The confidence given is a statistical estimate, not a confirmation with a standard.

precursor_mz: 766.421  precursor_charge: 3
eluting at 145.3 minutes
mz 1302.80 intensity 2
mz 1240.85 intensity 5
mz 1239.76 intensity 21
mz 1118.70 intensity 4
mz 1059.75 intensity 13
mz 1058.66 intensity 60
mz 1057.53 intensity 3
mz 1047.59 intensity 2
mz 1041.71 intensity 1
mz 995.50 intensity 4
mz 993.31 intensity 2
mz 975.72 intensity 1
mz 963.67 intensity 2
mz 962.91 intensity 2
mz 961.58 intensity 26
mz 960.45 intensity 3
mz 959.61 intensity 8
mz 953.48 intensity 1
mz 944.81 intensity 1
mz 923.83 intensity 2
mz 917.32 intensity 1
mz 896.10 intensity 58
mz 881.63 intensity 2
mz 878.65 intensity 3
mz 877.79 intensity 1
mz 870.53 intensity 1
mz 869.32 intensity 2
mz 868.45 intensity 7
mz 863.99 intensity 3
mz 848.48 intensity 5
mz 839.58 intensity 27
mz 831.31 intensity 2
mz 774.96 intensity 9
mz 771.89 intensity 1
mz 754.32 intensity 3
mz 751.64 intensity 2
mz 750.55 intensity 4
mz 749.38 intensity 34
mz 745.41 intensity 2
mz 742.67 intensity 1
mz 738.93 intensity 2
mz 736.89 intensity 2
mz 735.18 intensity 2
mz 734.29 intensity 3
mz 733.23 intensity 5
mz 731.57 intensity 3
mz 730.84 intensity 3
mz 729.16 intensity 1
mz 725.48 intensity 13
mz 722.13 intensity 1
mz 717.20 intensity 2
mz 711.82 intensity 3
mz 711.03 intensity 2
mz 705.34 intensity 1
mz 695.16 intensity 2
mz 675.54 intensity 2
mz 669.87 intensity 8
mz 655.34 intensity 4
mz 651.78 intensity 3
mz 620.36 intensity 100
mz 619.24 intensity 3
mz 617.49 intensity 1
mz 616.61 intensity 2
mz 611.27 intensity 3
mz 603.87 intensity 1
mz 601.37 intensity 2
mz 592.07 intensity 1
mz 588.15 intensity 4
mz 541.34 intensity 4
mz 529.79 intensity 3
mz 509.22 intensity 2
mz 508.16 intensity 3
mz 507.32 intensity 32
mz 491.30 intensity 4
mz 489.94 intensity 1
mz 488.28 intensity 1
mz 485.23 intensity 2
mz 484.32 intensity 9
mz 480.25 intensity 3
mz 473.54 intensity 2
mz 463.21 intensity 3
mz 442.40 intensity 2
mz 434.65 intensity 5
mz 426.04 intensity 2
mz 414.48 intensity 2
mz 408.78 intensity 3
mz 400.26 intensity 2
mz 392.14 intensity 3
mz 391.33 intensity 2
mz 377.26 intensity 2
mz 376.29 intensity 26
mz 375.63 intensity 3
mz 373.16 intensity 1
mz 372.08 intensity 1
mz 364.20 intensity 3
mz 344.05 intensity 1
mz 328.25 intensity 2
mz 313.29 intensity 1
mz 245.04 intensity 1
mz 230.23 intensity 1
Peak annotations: y1 376.29, y1+i 377.26, b2 442.40, y2 507.32, y2+i 508.16, b8²⁺ 529.79, b3 541.34, y3 620.36, b10²⁺ 651.78, b4 655.34, y9²⁺ 669.87, b11²⁺ or b5-NH3 725.48, y4 749.38, y4+i 750.55, b12²⁺ 774.96, b13²⁺ 839.58, y5 848.48, b14²⁺ 896.10, b7 959.61, b7+i 960.45, b15²⁺ 961.58, y6 995.50, b8 1058.66, b8+i 1059.75, y8 1239.76, y8+i 1240.85
Best hit: [+229.1629]-IVVNSGC[+57.0215]VPM[+15.9949]FVELMK[+229.1629] (prob. 99%)
Monoisotopic mass: 2296.2399 Da
Bonds covered: 11 of 15
Precursor neutral mass: 2296.241 Da
Order not shown by the fragments: I1-V2, S5-C7, P9-M10

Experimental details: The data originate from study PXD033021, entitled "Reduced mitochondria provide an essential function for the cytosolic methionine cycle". Material from Paratrimastix pyriformis was analysed. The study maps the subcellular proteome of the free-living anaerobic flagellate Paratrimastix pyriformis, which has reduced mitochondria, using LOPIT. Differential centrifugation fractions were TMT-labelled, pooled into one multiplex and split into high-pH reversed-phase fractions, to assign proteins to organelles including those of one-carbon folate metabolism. The sample: material: cells; tmt channels: differential centrifugation subcellular fractions (LOPIT). The sample was digested using trypsin. Mass spectrometer Orbitrap Fusion, fragmentation CID. The fragment scans are low resolution (about ±0.5 m/z).